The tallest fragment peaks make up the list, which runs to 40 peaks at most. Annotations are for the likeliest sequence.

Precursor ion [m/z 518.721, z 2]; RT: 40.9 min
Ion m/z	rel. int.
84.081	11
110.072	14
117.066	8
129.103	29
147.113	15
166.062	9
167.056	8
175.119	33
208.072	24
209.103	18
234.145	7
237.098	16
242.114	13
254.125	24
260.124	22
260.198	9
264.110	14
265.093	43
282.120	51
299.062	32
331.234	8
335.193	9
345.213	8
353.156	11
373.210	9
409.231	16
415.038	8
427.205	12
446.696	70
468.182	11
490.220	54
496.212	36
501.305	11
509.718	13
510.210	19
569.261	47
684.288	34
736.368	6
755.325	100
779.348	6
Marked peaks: y1+ +R = 175.119, y3+ +PH = 409.231, y4+ +C[+57.0215] = 569.261, y5+ +D = 684.288, y6+ +A = 755.325, y7++ +H = 446.696, b2+ +[+57.0215]-SH = 282.120, b3+ +A = 353.156, b4+ +D = 468.182, b2-H2O+ = 264.110, a1+ = 117.066, a2+ = 254.125, precursor-H2O++ = 509.718, precursor-NH3++ = 510.210, int(HA) = 209.103, Imm-H = 110.072
Candidate peptides: {"[+57.0215]-SHADC[+57.0215]PHR": "80%", "another sequence or form": "20%"}
Neutral mass: 1035.427 Da

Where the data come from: Sample conditions: organism: Synechococcus; treatment: cyanophage infection. Digested with trypsin. Data were collected with HCD fragmentation on Q Exactive.